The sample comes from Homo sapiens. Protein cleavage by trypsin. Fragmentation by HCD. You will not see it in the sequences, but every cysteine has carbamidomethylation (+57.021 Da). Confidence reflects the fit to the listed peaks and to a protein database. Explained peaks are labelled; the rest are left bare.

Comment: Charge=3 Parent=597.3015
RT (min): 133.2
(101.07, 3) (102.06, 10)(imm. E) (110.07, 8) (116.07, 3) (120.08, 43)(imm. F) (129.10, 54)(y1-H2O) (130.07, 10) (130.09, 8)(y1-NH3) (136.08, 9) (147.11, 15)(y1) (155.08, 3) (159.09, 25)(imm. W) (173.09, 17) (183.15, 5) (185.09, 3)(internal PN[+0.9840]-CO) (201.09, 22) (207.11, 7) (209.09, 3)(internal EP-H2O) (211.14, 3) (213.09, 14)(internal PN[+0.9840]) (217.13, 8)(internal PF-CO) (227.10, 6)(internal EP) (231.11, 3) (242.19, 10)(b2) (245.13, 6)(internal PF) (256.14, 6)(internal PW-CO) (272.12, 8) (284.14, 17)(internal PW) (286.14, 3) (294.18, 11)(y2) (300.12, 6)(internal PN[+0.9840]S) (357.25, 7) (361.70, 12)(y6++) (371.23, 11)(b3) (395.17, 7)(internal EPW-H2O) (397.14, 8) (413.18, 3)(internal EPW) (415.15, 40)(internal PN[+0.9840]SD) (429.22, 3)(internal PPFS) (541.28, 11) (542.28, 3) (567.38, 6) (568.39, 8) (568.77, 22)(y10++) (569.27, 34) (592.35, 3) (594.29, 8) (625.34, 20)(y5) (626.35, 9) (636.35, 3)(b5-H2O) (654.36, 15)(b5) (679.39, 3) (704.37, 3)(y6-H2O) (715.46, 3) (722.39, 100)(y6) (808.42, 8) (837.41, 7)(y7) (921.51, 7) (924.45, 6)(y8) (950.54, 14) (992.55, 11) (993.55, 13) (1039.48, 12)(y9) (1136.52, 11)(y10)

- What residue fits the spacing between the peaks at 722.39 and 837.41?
  The interval measures 115.02 and matches aspartate (D), residue mass 115.03.

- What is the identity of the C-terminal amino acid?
  Lysine (K).

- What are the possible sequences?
  LKEPWPN[+0.9840]SDPPFSFK [99%]

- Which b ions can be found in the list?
  b2, b3 and b5.

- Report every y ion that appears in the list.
  y1, y2, y5, y6, y7, y8, y9 and y10.

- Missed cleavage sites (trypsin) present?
  The enzyme failed to cut after K2, giving a count of 1.